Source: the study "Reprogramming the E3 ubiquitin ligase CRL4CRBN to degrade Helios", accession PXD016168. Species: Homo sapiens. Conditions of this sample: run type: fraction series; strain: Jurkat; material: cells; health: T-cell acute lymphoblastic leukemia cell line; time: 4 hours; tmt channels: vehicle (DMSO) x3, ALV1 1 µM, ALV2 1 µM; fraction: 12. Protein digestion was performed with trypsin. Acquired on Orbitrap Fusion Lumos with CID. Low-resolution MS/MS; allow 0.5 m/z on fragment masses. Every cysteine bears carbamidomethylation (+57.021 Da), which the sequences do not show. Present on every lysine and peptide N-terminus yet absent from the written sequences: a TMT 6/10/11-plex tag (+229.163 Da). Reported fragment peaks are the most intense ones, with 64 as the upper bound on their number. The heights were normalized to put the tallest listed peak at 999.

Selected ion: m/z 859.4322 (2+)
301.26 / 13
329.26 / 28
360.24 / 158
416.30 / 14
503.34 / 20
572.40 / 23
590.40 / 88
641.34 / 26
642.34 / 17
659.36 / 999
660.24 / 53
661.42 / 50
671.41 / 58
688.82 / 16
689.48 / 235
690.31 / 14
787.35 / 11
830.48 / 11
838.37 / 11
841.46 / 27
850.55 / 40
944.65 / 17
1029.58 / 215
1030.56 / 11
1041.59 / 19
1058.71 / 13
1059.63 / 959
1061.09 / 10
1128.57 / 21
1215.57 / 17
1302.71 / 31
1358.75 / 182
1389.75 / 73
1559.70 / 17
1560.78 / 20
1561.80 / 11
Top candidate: VSSSVPASDPSDGQR
Certainty: 0.99
PTMs: only the fixed ones | Chemical formula: C67[13C]4H117N20[15N]O28 | Calculated monoisotopic mass: 1716.8481 Da | Mass error: +1.0 ppm | Bonds covered: 8 of 14 | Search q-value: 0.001 | Taxon: Homo sapiens | Measured neutral mass: 1716.850 Da | Peptide ends: one end was not made by the enzyme
Peak annotations: 360.24 (y(3)), 659.36 (y(6)), 1029.58 (y(10)), 1128.57 (y(11)), 1302.71 (y(13)), 1389.75 (y(14)), 329.26 (b(1)), 416.30 (b(2)), 503.34 (b(3)), 590.40 (b(4)), 689.48 (b(5)), 944.65 (b(8)), 1059.63 (b(9)), 1358.75 (b(12)), 641.34 (y(6)-H2O), 572.40 (b(4)-H2O), 671.41 (b(5)-H2O), 1041.59 (b(9)-H2O), 850.55 (precursor-H2O++), 660.24 (y(6) isotope), 690.31 (b(5) isotope), 1030.56 (y(10) isotope)